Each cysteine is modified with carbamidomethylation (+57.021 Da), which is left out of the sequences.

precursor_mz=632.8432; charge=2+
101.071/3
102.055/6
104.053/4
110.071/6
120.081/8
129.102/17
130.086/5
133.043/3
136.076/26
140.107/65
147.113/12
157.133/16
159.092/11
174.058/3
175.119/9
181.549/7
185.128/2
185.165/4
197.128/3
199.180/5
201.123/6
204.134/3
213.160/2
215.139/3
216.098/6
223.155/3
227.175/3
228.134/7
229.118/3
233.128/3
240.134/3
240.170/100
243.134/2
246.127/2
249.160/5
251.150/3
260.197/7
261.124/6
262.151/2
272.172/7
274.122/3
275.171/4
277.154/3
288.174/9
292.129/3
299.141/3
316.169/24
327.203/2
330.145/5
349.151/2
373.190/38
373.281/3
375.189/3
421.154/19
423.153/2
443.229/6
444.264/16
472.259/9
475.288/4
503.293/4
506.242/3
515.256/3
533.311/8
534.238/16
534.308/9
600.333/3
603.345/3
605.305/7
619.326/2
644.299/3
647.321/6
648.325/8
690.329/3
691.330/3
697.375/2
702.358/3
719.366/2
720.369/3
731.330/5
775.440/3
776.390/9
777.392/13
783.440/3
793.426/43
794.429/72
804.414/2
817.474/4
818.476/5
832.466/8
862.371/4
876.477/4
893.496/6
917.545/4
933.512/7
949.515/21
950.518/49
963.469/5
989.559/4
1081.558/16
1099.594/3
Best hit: K(+56.03)MGVPYCIIK, 90%
Mods: propionylation on K1
Calculated monoisotopic mass: 1263.6719 Da
Mass error: -0.1 ppm
Backbone bonds with an ion: 7 of 9
Protein's organism: Homo sapiens
Observed mass: 1263.672 Da
Order not fixed by the main ion series: K1-M2, P5-Y6
Explained peaks: 104.053: imm(M) | 129.102: y1-H2O | 130.086: y1-NH3 | 133.043: imm(C(cam)) | 136.076: imm(Y) | 147.113: y1 | 157.133: a1 | 260.197: y2 | 288.174: a2 | 299.141: b2-NH3 | 316.169: b2 | 373.190: b3 | 373.281: y3 | 421.154: internal-PYC | 444.264: a4 | 472.259: b4 | 533.311: y4 | 534.238: internal-PYCI | 647.321: internal-PYCII | 793.426: y6 | 949.515: y8

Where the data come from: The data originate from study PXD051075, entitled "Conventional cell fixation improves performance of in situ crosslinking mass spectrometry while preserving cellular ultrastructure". Species in the dataset: Escherichia coli and Homo sapiens. Sample details: strain: A549; material: cells; treatment: 4% formaldehyde fixation; dose: 1 mM labeling reagent; time: 30 min labeling; medium: Ham's F-12K with 10% FBS. Proteolysis was carried out with trypsin. Fragment spectra were generated by HCD and measured on Orbitrap Eclipse.